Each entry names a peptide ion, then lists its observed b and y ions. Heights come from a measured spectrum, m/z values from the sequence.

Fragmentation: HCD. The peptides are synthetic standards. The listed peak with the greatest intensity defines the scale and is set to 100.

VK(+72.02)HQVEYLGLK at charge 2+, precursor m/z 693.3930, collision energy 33
1. 147.113,"26" y1
2. 260.197,"11" y2
3. 300.192,"20" b2
4. 317.218,"29" y3
5. 397.214,"2" b6²⁺
6. 430.302,"12" y4
7. 437.251,"32" b3
8. 478.745,"3" b7²⁺
9. 535.287,"2" b8²⁺
10. 543.801,"100" y9²⁺
11. 565.309,"14" b4
12. 593.366,"15" y5
13. 643.859,"35" y10²⁺
14. 664.378,"11" b5
15. 722.408,"19" y6
16. 793.420,"11" b6
17. 821.477,"40" y7
18. 949.535,"45" y8
19. 956.484,"15" b7
20. 1069.568,"7" b8
21. 1086.594,"73" y9
22. 1126.589,"15" b9

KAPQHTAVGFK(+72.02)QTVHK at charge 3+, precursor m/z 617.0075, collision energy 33
1. 147.113,"44" y1
2. 200.139,"38" b2
3. 284.172,"49" y2
4. 332.182,"36" b6²⁺
5. 484.288,"26" y4
6. 562.310,"37" b5
7. 612.346,"34" y5
8. 712.886,"19" y12²⁺
9. 734.394,"18" b7
10. 812.462,"55" y6
11. 825.442,"46" y14²⁺
12. 860.960,"25" y15²⁺
13. 1016.552,"100" y8
14. 1115.621,"25" y9
15. 1186.658,"20" y10

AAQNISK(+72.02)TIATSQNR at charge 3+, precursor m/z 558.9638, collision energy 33
1. 143.081,"7" b2
2. 175.119,"12" y1
3. 252.630,"1" y4²⁺
4. 271.140,"4" b3
5. 289.162,"4" y2
6. 385.183,"9" b4
7. 417.220,"8" y3
8. 443.735,"1" b8²⁺
9. 498.267,"18" b5
10. 504.252,"23" y4
11. 585.299,"3" b6
12. 586.320,"2" b11²⁺
13. 605.300,"60" y5
14. 676.337,"100" y6
15. 702.876,"1" y12²⁺
16. 785.415,"2" b7
17. 789.421,"20" y7
18. 886.463,"7" b8
19. 890.469,"17" y8
20. 1177.617,"3" y10

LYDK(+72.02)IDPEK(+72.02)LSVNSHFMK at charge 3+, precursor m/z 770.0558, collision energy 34
1. 147.113,"19" y1
2. 277.155,"14" b2
3. 278.153,"10" y2
4. 382.181,"4" y6²⁺
5. 392.182,"9" b3
6. 425.222,"13" y3
7. 475.232,"6" y8²⁺
8. 531.774,"4" y9²⁺
9. 562.281,"12" y4
10. 592.298,"26" b4
11. 631.832,"3" y10²⁺
12. 649.313,"16" y5
13. 696.353,"4" y11²⁺
14. 705.382,"16" b5
15. 744.879,"37" y12²⁺
16. 763.356,"35" y6
17. 802.393,"19" y13²⁺
18. 820.409,"21" b6
19. 862.424,"21" y7
20. 949.456,"100" y8
21. 1046.504,"10" b8
22. 1062.540,"58" y9
23. 1246.620,"8" b9
24. 1262.656,"25" y10
25. 1391.699,"8" y11
26. 1488.752,"39" y12
27. 1603.778,"16" y13
28. 1716.863,"3" y14